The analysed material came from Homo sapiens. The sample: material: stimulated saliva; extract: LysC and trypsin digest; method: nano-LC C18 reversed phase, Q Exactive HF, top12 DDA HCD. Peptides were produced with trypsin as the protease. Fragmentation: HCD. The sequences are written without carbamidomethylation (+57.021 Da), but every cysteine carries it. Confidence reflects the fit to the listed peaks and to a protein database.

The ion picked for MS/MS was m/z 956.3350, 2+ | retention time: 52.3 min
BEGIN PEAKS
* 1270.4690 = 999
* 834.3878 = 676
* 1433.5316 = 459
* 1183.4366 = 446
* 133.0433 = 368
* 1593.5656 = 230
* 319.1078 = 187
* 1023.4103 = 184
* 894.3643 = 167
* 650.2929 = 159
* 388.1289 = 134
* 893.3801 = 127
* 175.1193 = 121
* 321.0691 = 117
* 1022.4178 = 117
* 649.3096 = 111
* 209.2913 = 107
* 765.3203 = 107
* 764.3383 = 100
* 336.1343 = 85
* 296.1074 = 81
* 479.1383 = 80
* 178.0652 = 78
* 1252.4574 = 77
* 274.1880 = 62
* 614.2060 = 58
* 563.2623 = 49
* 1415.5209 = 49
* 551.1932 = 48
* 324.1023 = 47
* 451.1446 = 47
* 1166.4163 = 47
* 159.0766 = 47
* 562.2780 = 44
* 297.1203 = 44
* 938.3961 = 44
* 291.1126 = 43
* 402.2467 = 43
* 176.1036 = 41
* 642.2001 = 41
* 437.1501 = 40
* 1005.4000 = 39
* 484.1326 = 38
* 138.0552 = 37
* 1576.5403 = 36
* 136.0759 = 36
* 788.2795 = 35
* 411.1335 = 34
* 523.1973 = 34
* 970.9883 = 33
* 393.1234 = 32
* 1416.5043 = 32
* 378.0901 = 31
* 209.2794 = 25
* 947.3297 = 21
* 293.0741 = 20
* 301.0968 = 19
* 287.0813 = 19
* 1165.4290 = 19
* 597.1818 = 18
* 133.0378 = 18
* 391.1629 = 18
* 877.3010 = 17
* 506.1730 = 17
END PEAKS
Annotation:
mz,ion
175.1193,y1 +R
274.1880,y2 +V
563.2623,y4 +CQ[Deamidated]
650.2929,y5 +S
765.3203,y6 +D
894.3643,y7 +E
1023.4103,y8 +E
1183.4366,y9 +C
1270.4690,y10 +S
1433.5316,y11 +Y
1593.5656,y12 +C
877.3010,y13^2 +C
159.0766,b2 +TG
319.1078,b3 +C
479.1383,b4 +C
642.2001,b5 +Y
1005.4000,y8-18
1165.4290,y9-18
1166.4163,y9-17
1252.4574,y10-18
1415.5209,y11-18
1416.5043,y11-17
1576.5403,y12-17
788.2795,y12-18^2
301.0968,b3-18
291.1126,a3
451.1446,a4
614.2060,a5
947.3297,prec-18^2
293.0741,int(CC-28)
296.1074,int(CY-28)
321.0691,int(CC)
324.1023,int(CY)
378.0901,int(GCC)
393.1234,int(CYS-18)
411.1335,int(CYS)
484.1326,int(CCY)
133.0433,immonium C(cam)
136.0759,immonium Y
Putative peptide: TGCCYSCEEDSCQ[Deamidated]VR (confidence 99%)
Formula: C71H110N22O32S4
Share of listed intensity explained: 69%
Cleavages seen: 12 of 14
From protein: Mucin-5B (MUC5B, Q9HC84)